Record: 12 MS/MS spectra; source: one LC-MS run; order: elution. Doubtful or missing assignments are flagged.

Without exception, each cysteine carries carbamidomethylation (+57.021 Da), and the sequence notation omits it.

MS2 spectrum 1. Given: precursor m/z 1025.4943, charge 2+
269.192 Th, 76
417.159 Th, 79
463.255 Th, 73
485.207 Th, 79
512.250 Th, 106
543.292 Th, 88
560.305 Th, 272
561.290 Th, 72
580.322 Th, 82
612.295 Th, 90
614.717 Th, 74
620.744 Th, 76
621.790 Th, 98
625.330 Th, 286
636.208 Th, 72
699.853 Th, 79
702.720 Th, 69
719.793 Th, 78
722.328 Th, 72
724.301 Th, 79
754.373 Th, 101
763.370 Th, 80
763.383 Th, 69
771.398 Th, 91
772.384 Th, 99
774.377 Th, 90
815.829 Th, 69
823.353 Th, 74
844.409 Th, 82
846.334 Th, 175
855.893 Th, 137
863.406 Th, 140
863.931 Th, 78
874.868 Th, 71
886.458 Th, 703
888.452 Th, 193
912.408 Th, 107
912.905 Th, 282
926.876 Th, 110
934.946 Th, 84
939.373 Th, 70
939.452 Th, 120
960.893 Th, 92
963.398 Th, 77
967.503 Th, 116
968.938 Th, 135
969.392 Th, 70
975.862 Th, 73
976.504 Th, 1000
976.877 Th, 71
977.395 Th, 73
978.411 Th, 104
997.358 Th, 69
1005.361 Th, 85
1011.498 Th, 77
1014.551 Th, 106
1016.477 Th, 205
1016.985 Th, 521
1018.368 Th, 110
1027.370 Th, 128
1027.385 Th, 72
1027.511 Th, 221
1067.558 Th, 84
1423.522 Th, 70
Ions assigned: 463.255 [y4] | 560.305 [y5] | 625.330 [b6-H3PO4] | 771.398 [y7-H2O] | 772.384 [y7-NH3] | 863.406 [y16-H3PO4^2] | 886.458 [y8] | 912.408 [y16^2] | 968.938 [y17^2] | 976.504 [precursor-H3PO4^2] | 1014.551 [y9] | 1016.477 [precursor-H2O^2] | 1016.985 [precursor-NH3^2]
Peptide call: LLNSQS[Phospho]PESKPQTPSQTK, toss-up, 60% / LLNSQSPES[Phospho]KPQTPSQTK, long shot, 15% / LLNS[Phospho]QSPESKPQTPSQTK, long shot, 5%
Too few site-determining ions to place the modification firmly.

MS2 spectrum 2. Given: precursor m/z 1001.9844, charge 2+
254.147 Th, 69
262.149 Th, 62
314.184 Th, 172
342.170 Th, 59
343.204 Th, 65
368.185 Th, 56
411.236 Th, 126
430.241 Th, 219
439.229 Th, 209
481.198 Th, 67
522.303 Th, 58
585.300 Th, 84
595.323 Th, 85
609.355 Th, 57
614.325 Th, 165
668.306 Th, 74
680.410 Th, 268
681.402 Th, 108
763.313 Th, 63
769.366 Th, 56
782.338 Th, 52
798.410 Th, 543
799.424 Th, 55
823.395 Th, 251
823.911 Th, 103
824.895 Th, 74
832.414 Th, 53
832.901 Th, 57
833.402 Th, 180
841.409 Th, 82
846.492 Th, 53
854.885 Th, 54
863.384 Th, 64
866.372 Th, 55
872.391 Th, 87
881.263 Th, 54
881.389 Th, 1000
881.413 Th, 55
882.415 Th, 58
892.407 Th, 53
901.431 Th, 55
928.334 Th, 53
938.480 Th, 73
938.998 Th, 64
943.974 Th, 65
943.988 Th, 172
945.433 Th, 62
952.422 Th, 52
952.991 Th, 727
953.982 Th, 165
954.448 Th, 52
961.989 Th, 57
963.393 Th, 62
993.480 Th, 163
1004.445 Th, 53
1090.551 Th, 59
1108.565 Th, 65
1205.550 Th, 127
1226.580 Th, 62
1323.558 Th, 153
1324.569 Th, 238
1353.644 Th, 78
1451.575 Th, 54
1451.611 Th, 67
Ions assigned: 430.241 [y4] | 439.229 [int. PGGVGA] | 614.325 [y6] | 680.410 [b8] | 798.410 [y8] | 832.414 [y19-H3PO4^2] | 846.492 [b10-H2O] | 872.391 [y19-H2O^2] | 881.389 [y19^2] | 945.433 [y20^2] | 952.991 [precursor-H3PO4^2] | 993.480 [precursor-NH3^2] | 1205.550 [b13] | 1323.558 [y13] | 1324.569 [y13+i] | 1353.644 [y15-H3PO4] | 1451.611 [y15]
Peptide call: LKPGGVGAPSSSS[Phospho]PSPSPSAR, likely, 65% / LKPGGVGAPSS[Phospho]SSPSPSPSAR, long shot, 10% / LKPGGVGAPSSS[Phospho]SPSPSPSAR, long shot, 10% / LKPGGVGAPS[Phospho]SSSPSPSPSAR, long shot, 5%
Too few site-determining ions to place the modification firmly.

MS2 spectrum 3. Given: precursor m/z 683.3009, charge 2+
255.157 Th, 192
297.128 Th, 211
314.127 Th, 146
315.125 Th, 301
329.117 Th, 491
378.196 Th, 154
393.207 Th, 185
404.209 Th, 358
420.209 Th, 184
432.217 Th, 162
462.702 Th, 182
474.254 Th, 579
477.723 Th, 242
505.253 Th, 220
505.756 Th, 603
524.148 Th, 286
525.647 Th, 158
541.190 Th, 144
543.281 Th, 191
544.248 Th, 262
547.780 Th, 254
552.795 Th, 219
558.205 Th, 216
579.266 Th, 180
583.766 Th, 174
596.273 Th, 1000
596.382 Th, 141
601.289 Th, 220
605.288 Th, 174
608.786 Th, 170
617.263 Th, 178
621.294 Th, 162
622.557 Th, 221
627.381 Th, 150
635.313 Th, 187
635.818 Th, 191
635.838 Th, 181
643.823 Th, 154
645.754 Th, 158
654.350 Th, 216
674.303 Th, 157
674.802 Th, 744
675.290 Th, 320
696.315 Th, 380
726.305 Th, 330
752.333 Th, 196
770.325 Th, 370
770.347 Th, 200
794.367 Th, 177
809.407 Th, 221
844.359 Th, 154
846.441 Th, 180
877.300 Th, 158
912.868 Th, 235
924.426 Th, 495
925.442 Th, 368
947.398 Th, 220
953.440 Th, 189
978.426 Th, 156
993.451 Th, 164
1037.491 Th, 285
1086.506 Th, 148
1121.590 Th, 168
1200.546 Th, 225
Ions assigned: 329.117 [y2] | 462.702 [b8^2] | 474.254 [b4-H3PO4] | 596.273 [y5] | 674.303 [precursor-H2O^2] | 674.802 [precursor-NH3^2] | 752.333 [b6-H2O] | 770.325 [b6] | 794.367 [y7] | 924.426 [b8] | 1037.491 [b9] | 1200.546 [b10]
Peptide call: RPHT[Phospho]PTPGIYM[Oxidation], very likely, 95%
Chemical formula: C57H89N16O19PS
Residues the ladder does not order: R1-T4, P5-T6, P7-G8

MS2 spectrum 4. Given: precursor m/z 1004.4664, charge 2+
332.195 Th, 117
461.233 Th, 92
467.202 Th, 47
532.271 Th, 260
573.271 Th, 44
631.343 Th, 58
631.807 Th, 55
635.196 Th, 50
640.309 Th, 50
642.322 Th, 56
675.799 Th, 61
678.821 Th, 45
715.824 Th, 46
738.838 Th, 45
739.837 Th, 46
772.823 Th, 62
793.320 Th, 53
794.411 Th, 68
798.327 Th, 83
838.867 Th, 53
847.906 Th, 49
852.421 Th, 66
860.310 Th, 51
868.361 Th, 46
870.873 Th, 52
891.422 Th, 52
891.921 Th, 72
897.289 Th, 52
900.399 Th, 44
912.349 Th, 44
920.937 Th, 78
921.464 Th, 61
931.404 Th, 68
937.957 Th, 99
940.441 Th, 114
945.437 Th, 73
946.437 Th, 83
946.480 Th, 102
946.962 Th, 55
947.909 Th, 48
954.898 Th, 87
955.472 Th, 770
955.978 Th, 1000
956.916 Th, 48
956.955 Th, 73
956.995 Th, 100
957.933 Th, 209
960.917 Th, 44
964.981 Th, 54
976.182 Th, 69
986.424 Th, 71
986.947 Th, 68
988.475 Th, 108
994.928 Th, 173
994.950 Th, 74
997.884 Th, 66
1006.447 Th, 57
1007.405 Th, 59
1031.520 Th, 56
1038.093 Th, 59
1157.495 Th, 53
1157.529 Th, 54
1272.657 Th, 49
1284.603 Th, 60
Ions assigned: 332.195 [y4] | 461.233 [y5] | 532.271 [y6] | 631.343 [y7] | 640.309 [b12-H3PO4^2] | 738.838 [b13^2] | 793.320 [b7] | 794.411 [y8] | 838.867 [b15^2] | 931.404 [b18^2] | 955.472 [precursor-H3PO4^2] | 955.978 [precursor-H3PO4^2+i] | 988.475 [y10] | 1157.495 [b10] | 1272.657 [y13]
Peptide call: PIRDS[Phospho]SGNLHGYVAEGGAK, toss-up, 60% / PIRDSS[Phospho]GNLHGYVAEGGAK, toss-up, 40%
Too few site-determining ions to place the modification firmly.

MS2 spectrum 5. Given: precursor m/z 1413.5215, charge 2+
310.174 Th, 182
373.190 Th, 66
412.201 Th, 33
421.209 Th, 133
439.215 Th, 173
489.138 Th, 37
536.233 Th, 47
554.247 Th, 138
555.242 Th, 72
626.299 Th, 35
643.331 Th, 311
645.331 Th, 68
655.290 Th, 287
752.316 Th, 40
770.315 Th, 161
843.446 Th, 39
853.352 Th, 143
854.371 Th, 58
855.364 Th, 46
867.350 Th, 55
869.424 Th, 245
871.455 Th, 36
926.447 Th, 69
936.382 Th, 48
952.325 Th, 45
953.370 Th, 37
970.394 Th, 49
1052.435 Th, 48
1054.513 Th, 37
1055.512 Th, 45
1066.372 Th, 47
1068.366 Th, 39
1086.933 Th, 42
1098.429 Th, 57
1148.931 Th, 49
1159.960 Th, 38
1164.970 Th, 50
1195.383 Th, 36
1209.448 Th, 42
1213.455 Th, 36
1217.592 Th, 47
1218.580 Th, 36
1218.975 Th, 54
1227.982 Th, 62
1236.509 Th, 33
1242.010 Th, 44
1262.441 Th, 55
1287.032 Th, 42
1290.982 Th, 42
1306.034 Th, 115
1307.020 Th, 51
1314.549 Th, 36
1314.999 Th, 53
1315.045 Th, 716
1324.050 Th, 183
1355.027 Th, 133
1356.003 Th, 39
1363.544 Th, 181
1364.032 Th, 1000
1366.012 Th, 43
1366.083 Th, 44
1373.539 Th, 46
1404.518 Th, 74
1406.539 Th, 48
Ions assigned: no ion series assigned
Peptide call: none found

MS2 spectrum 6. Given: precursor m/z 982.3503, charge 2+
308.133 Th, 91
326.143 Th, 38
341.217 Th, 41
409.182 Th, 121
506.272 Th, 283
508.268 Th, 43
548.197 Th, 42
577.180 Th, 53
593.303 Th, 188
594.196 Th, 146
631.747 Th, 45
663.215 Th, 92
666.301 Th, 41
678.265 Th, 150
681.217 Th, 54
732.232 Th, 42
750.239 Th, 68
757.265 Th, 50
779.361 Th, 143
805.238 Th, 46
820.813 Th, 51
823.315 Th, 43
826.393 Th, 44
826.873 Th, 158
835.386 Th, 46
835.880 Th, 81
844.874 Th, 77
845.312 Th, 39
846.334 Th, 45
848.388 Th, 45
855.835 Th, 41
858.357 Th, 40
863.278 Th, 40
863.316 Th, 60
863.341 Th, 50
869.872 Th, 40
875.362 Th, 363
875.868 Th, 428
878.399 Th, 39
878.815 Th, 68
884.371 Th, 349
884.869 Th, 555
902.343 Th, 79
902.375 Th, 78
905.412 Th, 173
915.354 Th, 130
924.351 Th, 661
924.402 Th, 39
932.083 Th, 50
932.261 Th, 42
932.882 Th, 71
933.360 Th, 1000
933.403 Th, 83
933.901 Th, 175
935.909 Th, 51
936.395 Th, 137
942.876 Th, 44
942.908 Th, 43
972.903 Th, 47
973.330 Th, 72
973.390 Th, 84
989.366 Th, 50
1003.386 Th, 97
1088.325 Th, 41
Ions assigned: 308.133 [b3-H2O] | 326.143 [b3] | 409.182 [b4-H3PO4] | 506.272 [y4] | 593.303 [y5] | 594.196 [b5] | 663.215 [b6-H2O] | 681.217 [b6] | 750.239 [b7-H3PO4] | 779.361 [y7] | 848.388 [y8-H3PO4] | 863.278 [y15^2] | 863.341 [b8-H3PO4] | 905.412 [y9-H3PO4] | 933.360 [precursor-H3PO4^2] | 973.330 [precursor-H2O^2] | 1003.386 [y9]
Peptide call: THST[Phospho]SSS[Phospho]LGS[Phospho]GESPFSR, long shot, 20% / THSTSS[Phospho]S[Phospho]LGS[Phospho]GESPFSR, long shot, 15% / T[Phospho]HSTSSS[Phospho]LGS[Phospho]GESPFSR, long shot, 15% / THS[Phospho]TSSS[Phospho]LGS[Phospho]GESPFSR, long shot, 15%
Too few site-determining ions to place the modification firmly.

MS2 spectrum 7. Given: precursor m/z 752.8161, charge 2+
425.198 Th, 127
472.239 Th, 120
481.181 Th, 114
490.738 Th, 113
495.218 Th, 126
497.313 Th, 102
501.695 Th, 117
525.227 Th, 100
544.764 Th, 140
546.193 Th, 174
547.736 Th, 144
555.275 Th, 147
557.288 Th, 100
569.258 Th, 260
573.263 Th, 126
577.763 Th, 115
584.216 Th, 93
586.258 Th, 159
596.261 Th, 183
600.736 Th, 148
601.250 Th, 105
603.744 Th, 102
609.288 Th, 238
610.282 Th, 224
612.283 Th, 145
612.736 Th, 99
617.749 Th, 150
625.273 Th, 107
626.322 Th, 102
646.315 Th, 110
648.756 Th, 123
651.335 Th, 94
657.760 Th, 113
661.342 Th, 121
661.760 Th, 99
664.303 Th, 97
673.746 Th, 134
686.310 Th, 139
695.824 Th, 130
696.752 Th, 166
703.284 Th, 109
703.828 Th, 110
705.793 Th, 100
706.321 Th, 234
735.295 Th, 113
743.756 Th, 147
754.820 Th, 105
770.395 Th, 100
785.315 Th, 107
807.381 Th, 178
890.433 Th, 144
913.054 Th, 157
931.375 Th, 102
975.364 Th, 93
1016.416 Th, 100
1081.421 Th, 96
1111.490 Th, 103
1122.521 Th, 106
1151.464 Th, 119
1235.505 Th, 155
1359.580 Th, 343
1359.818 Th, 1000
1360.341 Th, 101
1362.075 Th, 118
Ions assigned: 425.198 [y4] | 609.288 [y6] | 703.828 [precursor-H3PO4^2] | 807.381 [y8] | 890.433 [y9-H3PO4] | 975.364 [b9-H2O] | 1151.464 [b11] | 1235.505 [b12-NH3]
Peptide call: TAESQT[Phospho]PTPSATSF, toss-up, 50% / TAESQTPT[Phospho]PSATSF, long shot, 10% / TAES[Phospho]QTPTPSATSF, long shot, 10%
Too few site-determining ions to place the modification firmly.

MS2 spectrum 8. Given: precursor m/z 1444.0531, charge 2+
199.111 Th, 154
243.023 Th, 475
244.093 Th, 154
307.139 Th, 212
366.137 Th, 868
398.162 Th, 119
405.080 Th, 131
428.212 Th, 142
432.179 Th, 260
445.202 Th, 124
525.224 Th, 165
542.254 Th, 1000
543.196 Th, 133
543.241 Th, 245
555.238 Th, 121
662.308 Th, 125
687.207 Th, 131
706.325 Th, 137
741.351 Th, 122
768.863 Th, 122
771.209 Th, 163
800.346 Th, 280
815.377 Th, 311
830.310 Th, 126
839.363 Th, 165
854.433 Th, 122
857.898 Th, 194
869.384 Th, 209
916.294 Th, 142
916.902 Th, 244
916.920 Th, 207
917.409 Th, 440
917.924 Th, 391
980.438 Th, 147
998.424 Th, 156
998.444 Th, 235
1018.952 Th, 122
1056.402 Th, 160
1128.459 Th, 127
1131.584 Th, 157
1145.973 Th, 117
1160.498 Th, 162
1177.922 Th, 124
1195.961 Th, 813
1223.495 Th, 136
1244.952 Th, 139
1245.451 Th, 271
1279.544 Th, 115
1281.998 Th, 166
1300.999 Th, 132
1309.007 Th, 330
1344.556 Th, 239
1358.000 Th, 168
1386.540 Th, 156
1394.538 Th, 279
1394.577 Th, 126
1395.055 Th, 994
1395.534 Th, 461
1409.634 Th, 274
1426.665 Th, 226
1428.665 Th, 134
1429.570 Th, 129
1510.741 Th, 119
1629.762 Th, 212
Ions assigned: 432.179 [b5] | 1386.540 [y12-NH3] | 1394.577 [precursor-H3PO4^2]
Peptide call: GAESSRSSEESSSDSGSSDS[Phospho]EEERATR with an M+1 precursor, long shot, 15% / GAESSRSSEESSSDSGSS[Phospho]DSEEERATR with an M+1 precursor, long shot, 10% / GAESSRSSEESSS[Phospho]DSGSSDSEEERATR with an M+1 precursor, long shot, 5%
Too few site-determining ions to place the modification firmly.

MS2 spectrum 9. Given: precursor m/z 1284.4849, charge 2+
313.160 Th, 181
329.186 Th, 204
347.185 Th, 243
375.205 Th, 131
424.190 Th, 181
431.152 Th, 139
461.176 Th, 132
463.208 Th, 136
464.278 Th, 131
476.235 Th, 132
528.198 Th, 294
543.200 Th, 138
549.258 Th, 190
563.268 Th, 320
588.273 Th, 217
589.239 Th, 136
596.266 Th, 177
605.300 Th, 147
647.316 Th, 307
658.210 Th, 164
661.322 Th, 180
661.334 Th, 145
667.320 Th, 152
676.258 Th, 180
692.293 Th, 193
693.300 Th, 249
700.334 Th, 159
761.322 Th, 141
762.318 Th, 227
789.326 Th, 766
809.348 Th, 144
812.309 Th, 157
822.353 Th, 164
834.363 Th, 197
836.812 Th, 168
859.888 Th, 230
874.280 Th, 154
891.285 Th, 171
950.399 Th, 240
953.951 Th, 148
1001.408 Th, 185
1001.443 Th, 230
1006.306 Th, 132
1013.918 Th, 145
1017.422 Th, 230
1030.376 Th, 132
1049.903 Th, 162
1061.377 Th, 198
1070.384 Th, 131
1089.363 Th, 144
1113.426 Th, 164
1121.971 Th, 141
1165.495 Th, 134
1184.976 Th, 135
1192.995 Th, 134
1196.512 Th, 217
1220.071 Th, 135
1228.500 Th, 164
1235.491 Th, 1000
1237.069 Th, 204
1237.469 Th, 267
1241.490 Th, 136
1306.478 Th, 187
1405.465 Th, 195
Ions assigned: 329.186 [y3-H2O] | 476.235 [y4] | 543.200 [b5-H2O] | 563.268 [y5] | 789.326 [b7] | 950.399 [y8] | 1235.491 [precursor-H3PO4^2] | 1306.478 [y12-H3PO4]
Peptide call: SKDDDDIDLFGS[Phospho]DDEEESEEAK, toss-up, 60% / S[Phospho]KDDDDIDLFGSDDEEESEEAK, long shot, 20%
Too few site-determining ions to place the modification firmly.

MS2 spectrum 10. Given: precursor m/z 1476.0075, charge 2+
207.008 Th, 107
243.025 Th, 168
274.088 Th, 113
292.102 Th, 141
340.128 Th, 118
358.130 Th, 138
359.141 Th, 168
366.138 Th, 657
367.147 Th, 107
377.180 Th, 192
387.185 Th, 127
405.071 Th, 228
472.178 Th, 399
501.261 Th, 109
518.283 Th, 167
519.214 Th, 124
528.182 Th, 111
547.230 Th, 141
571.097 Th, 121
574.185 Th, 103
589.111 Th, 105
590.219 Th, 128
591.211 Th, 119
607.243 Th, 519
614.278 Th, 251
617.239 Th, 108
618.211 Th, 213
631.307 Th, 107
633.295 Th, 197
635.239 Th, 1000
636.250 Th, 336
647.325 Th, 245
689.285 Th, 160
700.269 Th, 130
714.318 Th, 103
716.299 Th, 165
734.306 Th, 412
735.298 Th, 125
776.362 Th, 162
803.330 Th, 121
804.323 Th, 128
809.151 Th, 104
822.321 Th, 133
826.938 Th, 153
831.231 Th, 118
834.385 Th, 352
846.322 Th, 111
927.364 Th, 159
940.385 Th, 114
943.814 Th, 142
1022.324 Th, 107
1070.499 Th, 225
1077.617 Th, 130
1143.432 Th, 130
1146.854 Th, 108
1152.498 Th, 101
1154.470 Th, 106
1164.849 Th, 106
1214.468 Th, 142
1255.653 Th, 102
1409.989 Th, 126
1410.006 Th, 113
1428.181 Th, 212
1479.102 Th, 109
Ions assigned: 340.128 [b3-H2O] | 358.130 [b3] | 377.180 [int. NYV] | 387.185 [y3-H2O] | 472.178 [b4] | 501.261 [y4-NH3] | 518.283 [y4] | 607.243 [a5] | 617.239 [b5-H2O] | 618.211 [b5-NH3] | 635.239 [b5] | 647.325 [y5] | 716.299 [b6-H2O] | 734.306 [b6] | 776.362 [y6] | 803.330 [b7-H2O] | 804.323 [b7-NH3]
Peptide call: NQDNYVSWS[Phospho]DS[Phospho]EDDDEDEEIEEK with an M+1 precursor, long shot, 35% / NQDNYVS[Phospho]WSDS[Phospho]EDDDEDEEIEEK with an M+1 precursor, long shot, 25% / NQDNYVS[Phospho]WS[Phospho]DSEDDDEDEEIEEK with an M+1 precursor, long shot, 25%
Too few site-determining ions to place the modification firmly.

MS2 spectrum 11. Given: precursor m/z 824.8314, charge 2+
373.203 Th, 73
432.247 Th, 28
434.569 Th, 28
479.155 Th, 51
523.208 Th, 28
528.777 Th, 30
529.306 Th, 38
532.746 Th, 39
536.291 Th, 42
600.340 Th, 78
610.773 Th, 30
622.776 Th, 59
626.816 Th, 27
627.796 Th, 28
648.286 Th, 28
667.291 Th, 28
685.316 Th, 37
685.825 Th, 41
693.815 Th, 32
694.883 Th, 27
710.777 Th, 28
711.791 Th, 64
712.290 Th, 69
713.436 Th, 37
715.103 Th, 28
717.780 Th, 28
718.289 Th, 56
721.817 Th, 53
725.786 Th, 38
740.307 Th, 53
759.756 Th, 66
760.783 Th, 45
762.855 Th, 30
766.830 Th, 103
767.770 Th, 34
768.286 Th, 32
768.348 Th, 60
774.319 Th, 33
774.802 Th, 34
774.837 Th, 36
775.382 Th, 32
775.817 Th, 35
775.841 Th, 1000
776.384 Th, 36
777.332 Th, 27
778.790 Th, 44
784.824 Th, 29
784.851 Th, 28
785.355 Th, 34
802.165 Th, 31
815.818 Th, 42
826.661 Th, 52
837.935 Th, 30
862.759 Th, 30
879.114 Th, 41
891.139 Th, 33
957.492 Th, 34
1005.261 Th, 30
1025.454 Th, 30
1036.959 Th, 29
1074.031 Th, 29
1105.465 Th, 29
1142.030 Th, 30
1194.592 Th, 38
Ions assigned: 373.203 [y4] | 479.155 [b4-H3PO4] | 529.306 [y5] | 600.340 [y6] | 775.841 [precursor-H3PO4^2] | 815.818 [precursor-H2O^2] | 957.492 [y9]
Peptide call: M[Oxidation]DS[Phospho]FDEDLARPSGL, likely, 80%

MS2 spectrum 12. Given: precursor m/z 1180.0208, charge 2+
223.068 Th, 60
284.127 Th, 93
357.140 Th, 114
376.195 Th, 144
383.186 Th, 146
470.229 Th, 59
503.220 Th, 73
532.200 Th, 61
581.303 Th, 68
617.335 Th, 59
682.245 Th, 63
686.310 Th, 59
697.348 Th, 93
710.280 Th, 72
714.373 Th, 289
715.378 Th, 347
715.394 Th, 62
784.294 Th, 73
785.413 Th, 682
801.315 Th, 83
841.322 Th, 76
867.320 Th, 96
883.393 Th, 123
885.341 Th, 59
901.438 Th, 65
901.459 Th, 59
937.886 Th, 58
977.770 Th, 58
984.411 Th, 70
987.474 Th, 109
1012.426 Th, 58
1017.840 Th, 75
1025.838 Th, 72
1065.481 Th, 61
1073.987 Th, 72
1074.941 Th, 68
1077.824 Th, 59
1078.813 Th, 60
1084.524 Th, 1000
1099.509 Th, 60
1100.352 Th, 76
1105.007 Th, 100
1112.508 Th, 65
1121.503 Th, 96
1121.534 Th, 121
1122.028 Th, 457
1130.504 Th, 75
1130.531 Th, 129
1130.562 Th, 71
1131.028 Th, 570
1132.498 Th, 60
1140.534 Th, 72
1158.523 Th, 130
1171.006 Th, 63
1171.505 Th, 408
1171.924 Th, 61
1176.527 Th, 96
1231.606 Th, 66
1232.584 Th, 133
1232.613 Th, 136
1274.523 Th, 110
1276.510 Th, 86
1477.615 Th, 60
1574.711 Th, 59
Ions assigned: 284.127 [int. DAP] | 357.140 [int. PDGS] | 383.186 [b4] | 470.229 [b5] | 617.335 [y5] | 686.310 [b7-H3PO4] | 697.348 [y6-NH3] | 714.373 [y6] | 715.378 [y6+i] | 784.294 [b7] | 785.413 [y7] | 867.320 [b8-H2O] | 885.341 [b8] | 987.474 [y9] | 1073.987 [y20-H3PO4^2] | 1084.524 [y10] | 1130.531 [precursor-H3PO4^2] | 1131.028 [precursor-H3PO4^2+i] | 1171.006 [precursor-NH3^2] | 1171.505 [precursor-NH3^2+i] | 1176.527 [b11-H3PO4] | 1231.606 [y11] | 1232.613 [y11+i] | 1274.523 [b11]
Peptide call: LPDGSS[Phospho]FTNQFPSDAPLEEAR with an M+1 precursor, likely, 75% / LPDGSSFT[Phospho]NQFPSDAPLEEAR with an M+1 precursor, long shot, 10% / LPDGS[Phospho]SFTNQFPSDAPLEEAR with an M+1 precursor, long shot, 10%
Too few site-determining ions to place the modification firmly.

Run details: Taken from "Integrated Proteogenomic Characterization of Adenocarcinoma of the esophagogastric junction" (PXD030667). Species: Homo sapiens. Cleavage enzyme: trypsin. For these measurements the instrument was autoflex.